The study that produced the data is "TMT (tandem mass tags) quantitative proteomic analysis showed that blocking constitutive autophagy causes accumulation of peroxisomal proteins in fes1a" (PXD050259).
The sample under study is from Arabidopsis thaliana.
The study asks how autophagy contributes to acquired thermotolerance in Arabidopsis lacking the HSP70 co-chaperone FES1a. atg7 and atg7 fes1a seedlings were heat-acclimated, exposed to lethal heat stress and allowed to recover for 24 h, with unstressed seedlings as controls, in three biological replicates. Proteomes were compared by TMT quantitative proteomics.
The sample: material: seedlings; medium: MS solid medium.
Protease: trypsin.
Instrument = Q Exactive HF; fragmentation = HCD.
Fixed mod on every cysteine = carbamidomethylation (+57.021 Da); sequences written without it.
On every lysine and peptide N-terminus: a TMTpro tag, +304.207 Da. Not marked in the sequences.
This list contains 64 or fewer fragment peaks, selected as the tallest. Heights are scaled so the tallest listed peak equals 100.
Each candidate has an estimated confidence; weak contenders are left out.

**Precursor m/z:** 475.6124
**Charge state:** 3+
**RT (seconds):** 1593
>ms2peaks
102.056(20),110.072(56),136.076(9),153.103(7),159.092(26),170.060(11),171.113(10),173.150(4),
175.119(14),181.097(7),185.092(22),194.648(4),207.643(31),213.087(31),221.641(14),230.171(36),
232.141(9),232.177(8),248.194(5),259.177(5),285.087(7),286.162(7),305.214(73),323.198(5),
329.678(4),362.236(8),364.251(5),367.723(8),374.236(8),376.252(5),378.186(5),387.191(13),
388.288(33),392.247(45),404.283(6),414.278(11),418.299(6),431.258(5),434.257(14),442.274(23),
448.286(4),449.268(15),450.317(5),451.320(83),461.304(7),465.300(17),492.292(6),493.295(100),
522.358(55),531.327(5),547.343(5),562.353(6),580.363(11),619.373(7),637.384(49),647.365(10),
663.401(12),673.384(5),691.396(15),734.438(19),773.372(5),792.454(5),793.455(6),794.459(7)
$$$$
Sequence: STPTPDAK, 99%
PTMs: only the fixed ones
Chemical formula: C50[13C]14H107N11[15N]4O20
Calculated monoisotopic mass: 1423.8168 Da
Share of listed intensity explained: 46%
Backbone bonds with an ion: 6 of 7
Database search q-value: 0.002
Order not shown by the fragments: P3-T4
Annotation:
m/z 305.214: intact tag
m/z 364.251: a1
m/z 367.723: y4++
m/z 392.247: b1
m/z 451.320: y1
m/z 465.300: a2
m/z 493.295: b2
m/z 522.358: y2
m/z 562.353: a3
m/z 619.373: y3-H2O
m/z 637.384: y3
m/z 663.401: a4
m/z 673.384: b4-H2O
m/z 691.396: b4
m/z 734.438: y4